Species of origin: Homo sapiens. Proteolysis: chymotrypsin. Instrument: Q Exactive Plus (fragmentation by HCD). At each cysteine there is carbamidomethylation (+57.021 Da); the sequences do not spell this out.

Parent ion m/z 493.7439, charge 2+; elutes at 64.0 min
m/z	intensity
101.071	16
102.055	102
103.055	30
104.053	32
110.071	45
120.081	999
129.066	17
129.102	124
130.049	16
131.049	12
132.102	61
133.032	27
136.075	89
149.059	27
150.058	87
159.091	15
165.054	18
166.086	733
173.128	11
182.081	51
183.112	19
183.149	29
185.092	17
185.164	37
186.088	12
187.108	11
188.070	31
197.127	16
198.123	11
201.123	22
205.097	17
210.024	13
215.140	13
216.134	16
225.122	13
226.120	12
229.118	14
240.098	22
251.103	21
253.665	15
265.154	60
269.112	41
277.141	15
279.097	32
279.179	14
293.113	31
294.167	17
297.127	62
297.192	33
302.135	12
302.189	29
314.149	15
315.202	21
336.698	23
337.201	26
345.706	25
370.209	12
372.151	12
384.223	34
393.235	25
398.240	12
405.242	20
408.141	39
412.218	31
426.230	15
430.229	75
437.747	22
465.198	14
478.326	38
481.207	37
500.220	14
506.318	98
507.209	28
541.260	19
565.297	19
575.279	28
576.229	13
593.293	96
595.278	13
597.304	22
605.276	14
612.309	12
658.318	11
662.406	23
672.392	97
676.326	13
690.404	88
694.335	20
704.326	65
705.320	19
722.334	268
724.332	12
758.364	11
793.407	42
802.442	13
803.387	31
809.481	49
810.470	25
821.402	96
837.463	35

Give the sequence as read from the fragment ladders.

The precursor at m/z 493.7439 with charge 2+ has a neutral mass of 985.473 Da.

b ions read from the N-terminal end; the starting point is a proton (1.007):
b2 216.134: +215.127 = a mass that would fit K + S
b3 315.202: +99.068 = V
b4 430.229: +115.027 = D
b5 593.293: +163.064 = Y
b6 722.334: +129.041 = E
b7 821.402: +99.068 = V
Mass difference, last b ion to MH+ minus H2O: 147.07 = F

These singly charged ions give only part of the sequence: <gap 215.127>VDYEVF.

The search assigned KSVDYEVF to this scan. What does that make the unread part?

KS accounts for the 215.127 gap (calc. 215.127).
The peptide's calculated mass is 985.476 Da.

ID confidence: 0.99
Fragment matches: 120.08 -> imm F, 166.09 -> y1, 722.33 -> b6, 102.06 -> imm E, 821.40 -> b7, 593.29 -> b5, 136.08 -> imm Y, 430.23 -> b4, 704.33 -> b6-H2O, 265.15 -> y2, 793.41 -> a7, 408.14 -> internal-DYE, 297.19 -> b3-H2O, 279.10 -> internal-DY, 803.39 -> b7-H2O, 293.11 -> internal-YE, 412.22 -> b4-H2O, 507.21 -> internal-VDYE, 575.28 -> b5-H2O, 201.12 -> internal-EV-CO, 315.20 -> b3, 251.10 -> internal-DY-CO, 694.34 -> a6, 565.30 -> a5, 216.13 -> b2, 229.12 -> internal-EV, 465.20 -> internal-SVDY, 302.14 -> internal-SVD, 198.12 -> b2-H2O, 187.11 -> internal-SV